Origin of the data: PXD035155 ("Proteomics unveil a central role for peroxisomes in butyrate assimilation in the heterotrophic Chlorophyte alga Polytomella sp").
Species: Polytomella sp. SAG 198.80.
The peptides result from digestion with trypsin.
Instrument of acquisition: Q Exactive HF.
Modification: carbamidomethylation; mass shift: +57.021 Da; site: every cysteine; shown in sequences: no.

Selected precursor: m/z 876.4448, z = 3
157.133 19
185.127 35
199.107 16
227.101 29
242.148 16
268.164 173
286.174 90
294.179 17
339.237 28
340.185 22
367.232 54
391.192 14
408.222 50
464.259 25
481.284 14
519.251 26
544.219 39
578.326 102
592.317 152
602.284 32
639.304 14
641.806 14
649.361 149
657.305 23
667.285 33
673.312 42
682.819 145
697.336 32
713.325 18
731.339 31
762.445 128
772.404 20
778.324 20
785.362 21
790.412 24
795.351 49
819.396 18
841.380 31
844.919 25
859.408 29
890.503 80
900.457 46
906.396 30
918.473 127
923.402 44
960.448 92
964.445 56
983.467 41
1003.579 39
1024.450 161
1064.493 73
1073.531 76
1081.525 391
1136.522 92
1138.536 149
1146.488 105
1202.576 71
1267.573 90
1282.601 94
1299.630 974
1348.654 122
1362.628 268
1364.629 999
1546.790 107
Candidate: VVQHQPTQYPTSEELQLAGINFK [0.99]
Modified residues: none
Error: -10.1 ppm
Matched intensity: 28%
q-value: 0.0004
Protein: Uncharacterized protein (PPAR00522_LOCUS21016, A0A7S0VK49)
Residues whose order the peaks leave open: V1-H4, P6-T7, P10-E14, G19-I20, F22-K23
Annotation: 294.179 is y2; 408.222 is y3; 578.326 is y5; 649.361 is y6; 762.445 is y7; 890.503 is y8; 1003.579 is y9; 1546.790 is y14; 464.259 is b4; 592.317 is b5; 790.412 is b7; 918.473 is b8; 1081.525 is b9; 391.192 is y3-NH3; 1073.531 is y19-H2O 2+; 772.404 is b7-H2O; 900.457 is b8-H2O; 1348.654 is b12-H2O; 242.148 is int LAG; 544.219 is int PTSEE; 657.305 is int PTSEEL